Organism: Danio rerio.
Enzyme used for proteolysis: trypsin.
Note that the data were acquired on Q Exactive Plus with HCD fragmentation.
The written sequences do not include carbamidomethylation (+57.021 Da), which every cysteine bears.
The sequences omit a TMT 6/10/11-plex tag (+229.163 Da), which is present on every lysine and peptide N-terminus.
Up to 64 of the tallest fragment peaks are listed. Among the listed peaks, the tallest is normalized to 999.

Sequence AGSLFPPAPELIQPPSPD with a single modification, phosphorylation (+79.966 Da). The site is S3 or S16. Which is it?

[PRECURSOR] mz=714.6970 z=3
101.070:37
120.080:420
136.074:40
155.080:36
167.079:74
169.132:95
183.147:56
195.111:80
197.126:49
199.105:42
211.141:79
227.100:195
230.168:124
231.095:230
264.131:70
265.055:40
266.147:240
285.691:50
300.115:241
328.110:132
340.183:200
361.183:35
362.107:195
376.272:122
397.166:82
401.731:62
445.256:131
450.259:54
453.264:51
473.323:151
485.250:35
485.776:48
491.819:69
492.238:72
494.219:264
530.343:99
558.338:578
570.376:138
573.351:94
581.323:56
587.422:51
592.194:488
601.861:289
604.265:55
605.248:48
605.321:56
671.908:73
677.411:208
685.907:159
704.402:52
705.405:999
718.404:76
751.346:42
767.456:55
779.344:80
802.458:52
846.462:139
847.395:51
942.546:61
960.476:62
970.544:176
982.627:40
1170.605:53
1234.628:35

The observation of b4 at 558.338, y5 at 592.194 and b5 at 705.405 is consistent with S16 and inconsistent with S3. Site = S16; peptide = AGSLFPPAPELIQPPS(+79.97)PD.

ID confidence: very high, 99%
Peak assignments: 705.405 = b5; 558.338 = b4; 592.194 = y5; 120.080 = immonium F; 494.219 = y5-H3PO4; 300.115 = y3-H3PO4; 266.147 = internal PPA; 231.095 = y2; 677.411 = a5; 340.183 = internal PEL; 362.107 = internal PPS(+79.97); 227.100 = internal PE; 970.544 = b8; 445.256 = b3; 230.168 = intact tag; 530.343 = a4; 397.166 = y4-H3PO4; 195.111 = internal PP; 492.238 = internal PPAPE; 942.546 = a8; 605.321 = internal PPAPEL; 581.323 = internal PELIQ; 802.458 = b6; 453.264 = internal PELI; 199.105 = internal PE-CO; 265.055 = internal PS(+79.97); 101.070 = immonium Q